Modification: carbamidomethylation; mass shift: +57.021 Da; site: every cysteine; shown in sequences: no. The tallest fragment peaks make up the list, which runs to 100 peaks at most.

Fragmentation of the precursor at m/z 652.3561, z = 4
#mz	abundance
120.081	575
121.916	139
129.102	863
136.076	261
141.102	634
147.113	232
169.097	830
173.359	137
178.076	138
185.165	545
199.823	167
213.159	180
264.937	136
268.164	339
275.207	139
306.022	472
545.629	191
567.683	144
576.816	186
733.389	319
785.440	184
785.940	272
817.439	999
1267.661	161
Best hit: VILQDFTGVPAVVDFAAM[Oxidation]RDAVKK - 90%
Formula: C118H192N30O34S
Error: +0.6 ppm
Intensity explained: 73%
Bonds covered: 7 of 23
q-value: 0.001
Source protein: Cytoplasmic aconitate hydratase (ACO1, P21399)
Position in protein: 83-106
Measured neutral mass: 2605.395 Da
What each peak is: 120.081: imm(F), 129.102: y1-H2O, 141.102: int(PA-CO), 147.113: y1, 169.097: int(PA), 185.165: a2, 213.159: b2, 268.164: int(VPA), 275.207: y2, 576.816: y10++, 733.389: y13++, 817.439: b7, 1267.661: y11

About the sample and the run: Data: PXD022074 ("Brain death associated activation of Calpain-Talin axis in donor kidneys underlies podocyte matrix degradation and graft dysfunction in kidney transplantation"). The sample was sourced from Homo sapiens. Sample details: run type: fraction series; material: kidney cortex biopsy, pooled; fraction: gel slice 08. The digestion used trypsin. The instrument was Q Exactive HF.